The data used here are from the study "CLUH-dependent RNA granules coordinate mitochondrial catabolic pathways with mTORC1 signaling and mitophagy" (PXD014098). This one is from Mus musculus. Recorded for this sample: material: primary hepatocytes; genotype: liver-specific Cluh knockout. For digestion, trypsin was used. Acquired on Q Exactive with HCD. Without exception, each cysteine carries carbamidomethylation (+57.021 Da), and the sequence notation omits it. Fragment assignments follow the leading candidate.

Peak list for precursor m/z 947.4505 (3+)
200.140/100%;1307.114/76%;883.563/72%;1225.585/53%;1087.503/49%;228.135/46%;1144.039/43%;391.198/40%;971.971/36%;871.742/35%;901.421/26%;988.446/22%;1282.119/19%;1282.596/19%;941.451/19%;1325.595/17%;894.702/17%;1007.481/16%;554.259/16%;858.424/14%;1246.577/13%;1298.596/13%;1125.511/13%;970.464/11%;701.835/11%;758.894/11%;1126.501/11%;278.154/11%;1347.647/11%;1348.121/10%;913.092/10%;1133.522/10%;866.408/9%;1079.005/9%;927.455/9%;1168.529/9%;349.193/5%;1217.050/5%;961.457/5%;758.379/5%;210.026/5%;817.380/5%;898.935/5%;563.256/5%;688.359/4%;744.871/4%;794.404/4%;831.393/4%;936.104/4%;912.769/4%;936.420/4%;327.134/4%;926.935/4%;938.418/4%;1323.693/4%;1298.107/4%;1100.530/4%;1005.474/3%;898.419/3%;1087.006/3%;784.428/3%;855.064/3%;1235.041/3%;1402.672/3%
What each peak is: 278.15 is y(2) +MK; 349.19 is y(3) +A; 901.42 is y(7); 988.45 is y(8) +S; 1125.51 is y(9) +H; 563.26 is y(9)^2; 1325.60 is y(11) +AE; 866.41 is y(14)^2 +RHL; 971.97 is y(16)^2 +PN; 1007.48 is y(17)^2 +A; 1087.50 is y(18)^2 +C; 1144.04 is y(19)^2 +L; 1225.59 is y(20)^2 +Y; 1307.11 is y(21)^2 +Y; 871.74 is y(21)^3; 228.14 is b(2) +NI; 391.20 is b(3) +Y; 554.26 is b(4) +Y; 898.42 is b(7) +LCA; 1402.67 is b(11); 701.84 is b(11)^2; 758.38 is b(12)^2 +L; 858.42 is b(14)^2 +AE; 926.94 is b(15)^2 +H; 970.46 is b(16)^2 +S; 1100.53 is b(18)^2 +PY; 1246.58 is b(20)^2 +YE; 1282.12 is b(21)^2 +A; 1079.01 is y(18)-17^2; 1217.05 is y(20)-17^2; 1298.11 is y(21)-18^2; 1298.60 is y(21)-17^2; 961.46 is b(16)-18^2; 200.14 is a(2); 941.45 is parent-18^3; 327.13 is int YY
Leading candidate: NIYYLCAPNRHLAEHSPYYEAMK
ID confidence: 99%
PTMs: only the fixed ones
Precursor mass error: +3.0 ppm
Intensity explained: 75%
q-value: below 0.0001
Protein match: Heat shock protein 75 kDa, mitochondrial (Trap1, Q9CQN1)
Residues: 498-520
Protein's organism: Mus musculus
Neutral mass: 2839.330 Da